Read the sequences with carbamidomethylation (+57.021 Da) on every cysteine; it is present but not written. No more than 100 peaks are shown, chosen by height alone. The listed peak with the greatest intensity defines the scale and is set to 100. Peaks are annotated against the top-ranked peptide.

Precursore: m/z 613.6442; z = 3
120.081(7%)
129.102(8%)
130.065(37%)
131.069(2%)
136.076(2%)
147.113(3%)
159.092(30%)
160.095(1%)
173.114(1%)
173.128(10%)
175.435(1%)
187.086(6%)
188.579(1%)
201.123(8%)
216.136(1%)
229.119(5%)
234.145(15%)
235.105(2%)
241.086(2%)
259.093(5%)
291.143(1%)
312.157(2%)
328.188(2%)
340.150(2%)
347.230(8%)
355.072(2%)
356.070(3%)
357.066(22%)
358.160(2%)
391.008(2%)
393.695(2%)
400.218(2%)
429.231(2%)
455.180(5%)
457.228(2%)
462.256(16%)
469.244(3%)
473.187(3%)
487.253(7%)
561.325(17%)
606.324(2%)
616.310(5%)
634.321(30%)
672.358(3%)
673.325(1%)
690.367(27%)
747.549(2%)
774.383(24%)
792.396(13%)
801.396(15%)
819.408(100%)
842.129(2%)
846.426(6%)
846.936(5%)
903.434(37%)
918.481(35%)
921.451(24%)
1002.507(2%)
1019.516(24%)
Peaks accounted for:
147.11 → y1 +K
234.15 → y2 +S
347.23 → y3 +L
462.26 → y4 +D
561.33 → y5 +V
690.37 → y6 +E
819.41 → y7 +E
918.48 → y8 +V
1019.52 → y9 +T
400.22 → b4
487.25 → b5 +S
634.32 → b6 +F
921.45 → b8 +WT
129.10 → y1-H2O
216.14 → y2-H2O
672.36 → y6-H2O
801.40 → y7-H2O
312.16 → b3-NH3
469.24 → b5-H2O
616.31 → b6-H2O
903.43 → b8-H2O
1002.51 → b9-H2O
606.32 → a6
173.13 → int TV-CO
201.12 → int TV
229.12 → int VE
259.09 → int EE
328.19 → int VDL
340.15 → int VEE-H2O
358.16 → int VEE
457.23 → int VEEV
473.19 → int EEVD
120.08 → immonium F
159.09 → immonium W
160.10 → immonium W iso1
Possible identities: {"KAEASFWTVEEVDLSK": 0.99}
Modified residues: none
Matched intensity: 76%
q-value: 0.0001
Neutral mass: 1837.911 Da

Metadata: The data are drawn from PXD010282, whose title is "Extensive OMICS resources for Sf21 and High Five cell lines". The study covers Spodoptera frugiperda and Trichoplusia ni. Experimental condition: strain: High Five; material: cells; extract: tryptic peptides, high pH reversed-phase prefractionated; method: MaxQuant Andromeda peak list, HCD FTMS. The proteins were cleaved with trypsin. Note that fragments of known charge are reported as if singly charged.